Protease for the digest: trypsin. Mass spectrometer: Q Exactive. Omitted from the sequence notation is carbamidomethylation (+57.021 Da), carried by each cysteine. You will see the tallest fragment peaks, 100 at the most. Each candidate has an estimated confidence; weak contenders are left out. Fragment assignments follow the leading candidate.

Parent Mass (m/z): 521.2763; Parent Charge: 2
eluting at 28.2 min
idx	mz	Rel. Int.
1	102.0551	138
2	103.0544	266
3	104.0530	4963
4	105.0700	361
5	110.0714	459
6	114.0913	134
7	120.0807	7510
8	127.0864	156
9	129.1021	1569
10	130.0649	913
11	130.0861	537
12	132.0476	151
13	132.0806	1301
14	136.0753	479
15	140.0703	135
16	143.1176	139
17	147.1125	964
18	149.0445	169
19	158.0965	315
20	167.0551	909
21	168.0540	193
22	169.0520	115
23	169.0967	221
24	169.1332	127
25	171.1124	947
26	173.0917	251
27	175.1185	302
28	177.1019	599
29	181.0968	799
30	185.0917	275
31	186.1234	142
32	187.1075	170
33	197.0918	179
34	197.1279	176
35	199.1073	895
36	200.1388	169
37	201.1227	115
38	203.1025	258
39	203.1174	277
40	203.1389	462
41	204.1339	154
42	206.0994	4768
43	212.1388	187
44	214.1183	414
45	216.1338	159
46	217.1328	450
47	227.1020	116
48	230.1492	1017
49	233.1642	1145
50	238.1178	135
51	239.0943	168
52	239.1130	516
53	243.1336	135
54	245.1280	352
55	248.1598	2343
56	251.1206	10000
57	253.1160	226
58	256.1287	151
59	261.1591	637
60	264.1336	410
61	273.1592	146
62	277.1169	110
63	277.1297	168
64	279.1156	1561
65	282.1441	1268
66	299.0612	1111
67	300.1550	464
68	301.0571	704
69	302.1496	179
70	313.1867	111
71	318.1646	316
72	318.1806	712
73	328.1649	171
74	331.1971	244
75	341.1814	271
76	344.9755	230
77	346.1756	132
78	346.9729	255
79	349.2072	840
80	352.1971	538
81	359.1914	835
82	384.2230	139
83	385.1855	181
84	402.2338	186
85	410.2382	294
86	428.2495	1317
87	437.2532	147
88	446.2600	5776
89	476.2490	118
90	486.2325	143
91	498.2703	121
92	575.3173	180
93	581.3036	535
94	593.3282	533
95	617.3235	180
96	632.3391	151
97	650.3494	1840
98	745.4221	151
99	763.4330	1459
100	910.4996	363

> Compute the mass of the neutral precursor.
M = (m/z − 1.00728) × 2 = 1040.538 Da.

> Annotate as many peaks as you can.
147.11 → y1
248.16 → y2
349.21 → y3
446.26 → y4
593.33 → y5
650.35 → y6
763.43 → y7
910.50 → y8
279.12 → b2
129.10 → y1-H2O
130.09 → y1-NH3
230.15 → y2-H2O
331.20 → y3-H2O
428.25 → y4-H2O
575.32 → y5-H2O
632.34 → y6-H2O
745.42 → y7-H2O
251.12 → a2
143.12 → internal LG-CO
171.11 → internal LG
181.10 → internal PT-H2O
185.09 → internal TT-H2O
199.11 → internal PT
203.10 → internal TT
217.13 → internal FP-CO
233.16 → internal FL-CO
245.13 → internal FP
261.16 → internal FL
282.14 → internal PTT-H2O
300.16 → internal PTT
302.15 → internal GFP
318.18 → internal FLG
328.16 → internal FPT-H2O
346.18 → internal FPT
104.05 → immonium M
120.08 → immonium F

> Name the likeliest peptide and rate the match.
1. MFLGFPTTK (0.99)

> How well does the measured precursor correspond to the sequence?
Error in ppm: +1.5 (calculated m/z 521.2755).